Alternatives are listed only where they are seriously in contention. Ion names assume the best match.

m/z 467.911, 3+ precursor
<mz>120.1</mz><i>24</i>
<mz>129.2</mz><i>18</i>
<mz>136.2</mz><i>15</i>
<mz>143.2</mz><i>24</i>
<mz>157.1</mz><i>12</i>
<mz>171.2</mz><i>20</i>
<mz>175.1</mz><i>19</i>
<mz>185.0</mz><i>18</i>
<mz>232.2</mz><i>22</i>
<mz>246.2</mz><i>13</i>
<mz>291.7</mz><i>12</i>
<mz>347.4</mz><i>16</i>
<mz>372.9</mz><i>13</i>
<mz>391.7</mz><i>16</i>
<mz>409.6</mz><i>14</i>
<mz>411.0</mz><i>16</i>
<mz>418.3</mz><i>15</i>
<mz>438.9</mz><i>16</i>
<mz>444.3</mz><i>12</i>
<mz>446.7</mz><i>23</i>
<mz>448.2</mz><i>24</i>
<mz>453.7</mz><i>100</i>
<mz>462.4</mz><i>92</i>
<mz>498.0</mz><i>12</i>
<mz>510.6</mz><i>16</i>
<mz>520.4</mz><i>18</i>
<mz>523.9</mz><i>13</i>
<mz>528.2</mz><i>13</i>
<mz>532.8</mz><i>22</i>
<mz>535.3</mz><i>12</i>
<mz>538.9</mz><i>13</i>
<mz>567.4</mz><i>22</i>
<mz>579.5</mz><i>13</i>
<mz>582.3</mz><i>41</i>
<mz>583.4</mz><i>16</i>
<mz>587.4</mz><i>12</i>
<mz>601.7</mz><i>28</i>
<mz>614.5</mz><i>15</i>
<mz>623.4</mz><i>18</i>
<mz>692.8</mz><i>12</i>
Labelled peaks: 582.3 -> y4, 601.7 -> y9++, 120.1 -> Imm-F, 446.7 -> y7++, 567.4 -> b4, 532.8 -> b8++, 175.1 -> y1, 411.0 -> b6++, 583.4 -> y4 isotope, 136.2 -> Imm-Y, 614.5 -> b9++, 418.3 -> y6++, 157.1 -> y1-H2O
Peptide: [Carbamyl]-RFYGPRPFYR - 70%; or something unlisted - 30%

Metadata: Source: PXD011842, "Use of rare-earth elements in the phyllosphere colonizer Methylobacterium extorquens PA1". Organism(s): Methylorubrum extorquens PA1. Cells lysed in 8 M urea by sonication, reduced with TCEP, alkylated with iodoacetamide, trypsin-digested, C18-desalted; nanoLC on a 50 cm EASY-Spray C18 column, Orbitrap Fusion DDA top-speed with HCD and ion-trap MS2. Sample conditions: strain: PA1; material: bacterial cells. Digestion was done with trypsin. The mass spectrometer used was Orbitrap Fusion, with HCD as the fragmentation method. The fragment scans are low resolution (about ±0.5 m/z).